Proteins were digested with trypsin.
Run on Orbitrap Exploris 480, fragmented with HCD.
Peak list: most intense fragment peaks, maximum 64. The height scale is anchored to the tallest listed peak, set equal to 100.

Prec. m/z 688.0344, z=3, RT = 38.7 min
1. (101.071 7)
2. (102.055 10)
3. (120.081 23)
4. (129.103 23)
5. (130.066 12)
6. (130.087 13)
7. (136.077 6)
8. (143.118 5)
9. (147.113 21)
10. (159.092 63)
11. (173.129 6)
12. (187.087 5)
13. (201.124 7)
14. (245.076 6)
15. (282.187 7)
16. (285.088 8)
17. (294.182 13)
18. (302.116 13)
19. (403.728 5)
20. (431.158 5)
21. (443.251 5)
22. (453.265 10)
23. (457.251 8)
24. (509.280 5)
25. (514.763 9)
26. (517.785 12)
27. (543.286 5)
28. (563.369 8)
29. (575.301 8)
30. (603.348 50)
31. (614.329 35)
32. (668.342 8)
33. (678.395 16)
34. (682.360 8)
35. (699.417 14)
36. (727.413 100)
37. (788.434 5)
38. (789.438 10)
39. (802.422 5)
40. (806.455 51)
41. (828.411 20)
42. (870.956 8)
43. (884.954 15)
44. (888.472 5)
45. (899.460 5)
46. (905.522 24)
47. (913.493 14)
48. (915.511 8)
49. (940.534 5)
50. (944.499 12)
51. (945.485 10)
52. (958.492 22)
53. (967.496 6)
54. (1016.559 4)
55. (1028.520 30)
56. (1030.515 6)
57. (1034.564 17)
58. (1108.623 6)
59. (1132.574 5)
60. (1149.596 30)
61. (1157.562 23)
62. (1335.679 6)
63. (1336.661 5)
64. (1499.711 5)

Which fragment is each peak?
y1 +K: 147.11
y2 +F: 294.18
y4 +RL: 563.37
y4²⁺: 282.19
y5 +D: 678.40
y6 +Q: 806.46
y6²⁺: 403.73
y7 +V: 905.52
y7²⁺: 453.27
y8 +E: 1034.56
y8²⁺: 517.79
y9 +D: 1149.60
y9²⁺: 575.30
y10 +W: 1335.68
y10²⁺: 668.34
b2 +SL: 201.12
b5 +RDA: 543.29
b6 +A: 614.33
b7 +L: 727.41
b8 +W: 913.49
b8²⁺: 457.25
b9 +D: 1028.52
b9²⁺: 514.76
b10 +E: 1157.56
b13 +VQD: 1499.71
b14²⁺ +R: 828.41
b15²⁺ +L: 884.95
b16²⁺ +F: 958.49
y1-H2O: 129.10
y1-NH3: 130.09
y8-H2O: 1016.56
y9-NH3: 1132.57
a2: 173.13
a7: 699.42
prec-NH3³⁺: 682.36
internal DE: 245.08
internal WD: 302.12
internal WDE: 431.16
immonium Q: 101.07
immonium E: 102.06
immonium F: 120.08
immonium W: 159.09

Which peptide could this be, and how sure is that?
SLRDAALWDEVQDRLFK
P(correct): 99%

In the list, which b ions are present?
b2, b5, b6, b7, b8, b9, b10, b13, b14, b15 and b16.

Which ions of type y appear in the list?
y1, y2, y4, y5, y6, y7, y8, y9 and y10.